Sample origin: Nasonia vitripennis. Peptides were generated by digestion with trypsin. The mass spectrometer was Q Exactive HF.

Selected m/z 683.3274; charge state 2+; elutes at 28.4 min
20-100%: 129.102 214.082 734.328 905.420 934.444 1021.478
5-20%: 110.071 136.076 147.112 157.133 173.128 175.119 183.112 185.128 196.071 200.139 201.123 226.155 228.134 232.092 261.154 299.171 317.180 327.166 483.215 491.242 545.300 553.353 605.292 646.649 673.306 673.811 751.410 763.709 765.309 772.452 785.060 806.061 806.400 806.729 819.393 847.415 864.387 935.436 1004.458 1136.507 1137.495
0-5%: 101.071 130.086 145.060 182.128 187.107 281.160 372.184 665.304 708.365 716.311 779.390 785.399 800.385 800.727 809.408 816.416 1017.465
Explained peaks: 147.112 = y1, 261.154 = y2, 491.242 = y4, 605.292 = y5, 734.328 = y6, 847.415 = y7, 934.444 = y8, 1021.478 = y9, 145.060 = b2, 232.092 = b3, 129.102 = y1-H2O, 130.086 = y1-NH3, 372.184 = y3-H2O, 716.311 = y6-H2O, 1004.458 = y9-NH3, 214.082 = b3-H2O, 327.166 = b4-H2O
Peptide call: GSSISSIENTENK
Estimated confidence: 99%
Modified residues: none | Theoretical neutral mass: 1364.6420 Da | Mass error: -1.2 ppm | Share of listed intensity explained: 47% | Backbone bonds with an ion: 10 of 12 | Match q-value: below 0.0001 | Protein: SH3 domain-binding glutamic acid-rich protein homolog (A0A7M7HF27) | Location: 96-108 | Species: Nasonia vitripennis